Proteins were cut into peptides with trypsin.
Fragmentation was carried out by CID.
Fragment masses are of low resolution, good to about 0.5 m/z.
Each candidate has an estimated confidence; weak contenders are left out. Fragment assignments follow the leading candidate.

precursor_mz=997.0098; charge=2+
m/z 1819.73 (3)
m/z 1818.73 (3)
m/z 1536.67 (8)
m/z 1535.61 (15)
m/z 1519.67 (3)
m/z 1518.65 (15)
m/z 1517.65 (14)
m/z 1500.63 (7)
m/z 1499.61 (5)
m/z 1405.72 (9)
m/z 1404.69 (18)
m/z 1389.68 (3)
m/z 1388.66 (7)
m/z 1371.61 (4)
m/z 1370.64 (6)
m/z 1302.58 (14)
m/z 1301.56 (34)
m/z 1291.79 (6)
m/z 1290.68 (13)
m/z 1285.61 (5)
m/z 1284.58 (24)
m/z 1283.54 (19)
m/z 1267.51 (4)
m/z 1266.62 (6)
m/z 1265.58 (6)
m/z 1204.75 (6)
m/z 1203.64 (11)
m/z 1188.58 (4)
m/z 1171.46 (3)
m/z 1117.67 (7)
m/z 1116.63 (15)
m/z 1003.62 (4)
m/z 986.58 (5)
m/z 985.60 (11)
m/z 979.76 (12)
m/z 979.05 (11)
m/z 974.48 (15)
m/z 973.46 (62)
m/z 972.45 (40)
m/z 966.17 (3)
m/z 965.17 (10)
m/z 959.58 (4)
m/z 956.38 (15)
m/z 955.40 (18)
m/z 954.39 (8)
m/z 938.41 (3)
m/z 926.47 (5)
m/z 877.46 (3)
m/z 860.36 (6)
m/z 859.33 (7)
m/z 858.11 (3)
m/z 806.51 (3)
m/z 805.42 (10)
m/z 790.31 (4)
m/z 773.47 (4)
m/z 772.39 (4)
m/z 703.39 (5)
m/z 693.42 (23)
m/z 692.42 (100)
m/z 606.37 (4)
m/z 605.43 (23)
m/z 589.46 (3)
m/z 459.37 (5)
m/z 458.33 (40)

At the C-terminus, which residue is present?
That is arginine (R).

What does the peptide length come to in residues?
Number of residues: 18.

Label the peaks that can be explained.
458.33 is y4, 589.46 is b5, 605.43 is y5, 606.37 is y5 13C, 692.42 is y6, 693.42 is y6 13C, 703.39 is b6, 772.39 is b7-H2O, 790.31 is b7, 805.42 is y7, 806.51 is y7 13C, 859.33 is b8-H2O, 877.46 is b8, 972.45 is b9-H2O, 973.46 is b9-NH3, 974.48 is b9-NH3 13C, 985.60 is y9-H2O, 1003.62 is y9, 1116.63 is y10, 1117.67 is y10 13C, 1171.46 is b11-NH3, 1188.58 is b11, 1203.64 is y11, 1204.75 is y11 13C, 1283.54 is b12-H2O, 1284.58 is b12-NH3, 1285.61 is b12-NH3 13C, 1290.68 is y12, 1291.79 is y12 13C, 1301.56 is b12, 1302.58 is b12 13C, 1370.64 is b13-H2O, 1388.66 is b13, 1389.68 is b13 13C, 1404.69 is y13, 1405.72 is y13 13C, 1500.63 is y14-NH3, 1517.65 is y14, 1518.65 is b14-NH3, 1519.67 is b14-NH3 13C, 1535.61 is b14, 1536.67 is b14 13C, 1818.73 is b17, 1819.73 is b17 13C

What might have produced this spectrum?
IM[+15.9949]NTLNSSLPTISFPADR [secure, 99%]

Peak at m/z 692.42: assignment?
m/z 692.42 = y6; the last 6 residues (SFPADR), charge 1+.

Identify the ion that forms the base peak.
Peak m/z 692.42 -> y6: the last 6 residues (SFPADR), charge 1+.

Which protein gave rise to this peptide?
Protein MIX23 (A0A8W8J305), residues 37 to 54 (not unique: other genes encoding it, 1).

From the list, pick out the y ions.
y4, y5, y6, y7, y9, y10, y11, y12, y13 and y14.